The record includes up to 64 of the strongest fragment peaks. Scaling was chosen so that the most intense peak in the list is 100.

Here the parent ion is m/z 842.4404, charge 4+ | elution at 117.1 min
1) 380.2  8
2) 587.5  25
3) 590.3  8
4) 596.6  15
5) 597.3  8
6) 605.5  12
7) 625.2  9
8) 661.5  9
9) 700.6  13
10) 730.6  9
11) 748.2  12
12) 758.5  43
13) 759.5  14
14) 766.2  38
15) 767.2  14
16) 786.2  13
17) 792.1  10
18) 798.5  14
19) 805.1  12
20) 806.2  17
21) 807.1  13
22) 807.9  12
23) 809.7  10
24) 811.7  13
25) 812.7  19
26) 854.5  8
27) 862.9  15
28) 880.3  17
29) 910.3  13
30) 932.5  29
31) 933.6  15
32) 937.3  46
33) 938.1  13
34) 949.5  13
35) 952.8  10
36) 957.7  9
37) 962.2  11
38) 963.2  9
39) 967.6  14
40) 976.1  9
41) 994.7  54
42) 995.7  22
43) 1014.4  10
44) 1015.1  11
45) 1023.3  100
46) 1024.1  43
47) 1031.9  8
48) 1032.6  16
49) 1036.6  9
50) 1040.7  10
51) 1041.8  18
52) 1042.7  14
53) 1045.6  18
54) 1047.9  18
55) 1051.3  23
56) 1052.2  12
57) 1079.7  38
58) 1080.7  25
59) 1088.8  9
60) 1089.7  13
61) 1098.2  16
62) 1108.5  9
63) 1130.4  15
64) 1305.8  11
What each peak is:
380.2  y_7++
590.3  y_5+
605.5  b_11++
661.5  y_6+
700.6  y_13++
758.5  y_7+
759.5  y_7+ isotope
766.2  y_14++
792.1  y_21+++
880.3  y_16++
932.5  y_9+
933.6  y_9+ isotope
937.3  y_17++
994.7  b_9+
995.7  b_9+ isotope
1023.3  y_18++
1031.9  b_18-H2O++
1045.6  y_10+
1079.7  y_19++
1130.4  y_20++
Top hit: IITHPNFNGNTLD[Carbamidomethyl]NDIMLIKLSSPATLNSR
Chance of being right: 70%
Other candidates: IITHPNFNGNTLDND[Carbamidomethyl]IMLIKLSSPATLNSR 15%
These differ only in where the modification sits.
Protein match: Trypsin (P00761)
Organism: Sus scrofa

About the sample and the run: The sample material stems from Drosophila melanogaster. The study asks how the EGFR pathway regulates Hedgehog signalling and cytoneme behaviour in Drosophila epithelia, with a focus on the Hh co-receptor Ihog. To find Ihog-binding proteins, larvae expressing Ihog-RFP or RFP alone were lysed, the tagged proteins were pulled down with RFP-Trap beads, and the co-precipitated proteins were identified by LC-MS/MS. Sample conditions: material: whole larvae; genotype: act-Gal4, Gal80ts > UAS-Ihog-RFP; treatment: RFP-Trap pull-down of Ihog-RFP; time: 18 h transgene expression; extract: RFP-Trap immunoprecipitate. The proteins underwent trypsin digestion. Instrument used: LTQ Orbitrap Velos. Fragmentation used: CID. Low-resolution MS/MS; allow 0.5 m/z on fragment masses.